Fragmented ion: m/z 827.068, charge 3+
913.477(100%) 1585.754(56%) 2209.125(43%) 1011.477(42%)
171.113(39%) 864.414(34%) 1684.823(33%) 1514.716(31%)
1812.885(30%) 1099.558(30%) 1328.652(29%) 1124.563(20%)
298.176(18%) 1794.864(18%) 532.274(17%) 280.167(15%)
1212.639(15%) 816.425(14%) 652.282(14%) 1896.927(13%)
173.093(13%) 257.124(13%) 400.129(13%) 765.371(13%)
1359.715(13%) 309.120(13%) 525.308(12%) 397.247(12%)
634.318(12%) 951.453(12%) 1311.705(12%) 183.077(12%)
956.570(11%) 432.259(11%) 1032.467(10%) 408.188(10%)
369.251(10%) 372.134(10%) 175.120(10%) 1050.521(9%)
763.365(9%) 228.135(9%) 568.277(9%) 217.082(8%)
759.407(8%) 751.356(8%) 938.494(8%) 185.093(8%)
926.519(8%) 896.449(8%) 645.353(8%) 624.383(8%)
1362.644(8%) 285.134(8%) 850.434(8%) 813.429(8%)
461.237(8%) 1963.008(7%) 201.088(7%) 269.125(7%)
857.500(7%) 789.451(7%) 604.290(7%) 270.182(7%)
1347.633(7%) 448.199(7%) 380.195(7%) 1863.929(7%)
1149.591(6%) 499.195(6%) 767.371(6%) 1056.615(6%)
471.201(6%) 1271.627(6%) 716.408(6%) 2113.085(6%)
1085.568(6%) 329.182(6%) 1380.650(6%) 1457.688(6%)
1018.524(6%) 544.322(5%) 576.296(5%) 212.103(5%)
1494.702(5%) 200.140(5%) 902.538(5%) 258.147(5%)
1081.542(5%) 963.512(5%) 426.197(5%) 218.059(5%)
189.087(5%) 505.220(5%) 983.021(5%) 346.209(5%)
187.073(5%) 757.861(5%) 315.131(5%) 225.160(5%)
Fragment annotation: 346.209 = y3; 461.237 = y4; 532.274 = y5; 645.353 = y6; 759.407 = y7; 816.425 = y8; 913.477 = y9; 1099.558 = y10; 1212.639 = y11; 1359.715 = y12; 1863.929 = y16; 1963.008 = y17; 201.088 = b2; 1380.650 = b12; 200.140 = y2-H2O; 329.182 = y3-NH3; 896.449 = y9-NH3; 1081.542 = y10-H2O; 183.077 = b2-H2O; 400.129 = b4-H2O; 499.195 = b5-H2O; 1362.644 = b12-H2O; 173.093 = a2; 269.125 = int(PGN); 315.131 = int(ADQ); 448.199 = int(FYH); 505.220 = int(GFYH); 568.277 = int(PGNIAD)
Proposed peptide: EAGC(+57.02)VVGFYHFLWPGNIADQAK
Match confidence: 0.99
Elemental formula: C115H163N29O31S
Explained intensity: 29%
Bond coverage: 13 of 21
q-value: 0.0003
Protein's organism: Streptomyces rimosus
Neutral mass: 2478.182 Da

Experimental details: Sample: Streptomyces rimosus subsp. rimosus. Sample conditions: material: cells. Protease for the digest: trypsin. For these measurements the instrument was Q Exactive HF. Processing: isotope clusters collapsed and converted to charge 1; other peaks left as measured.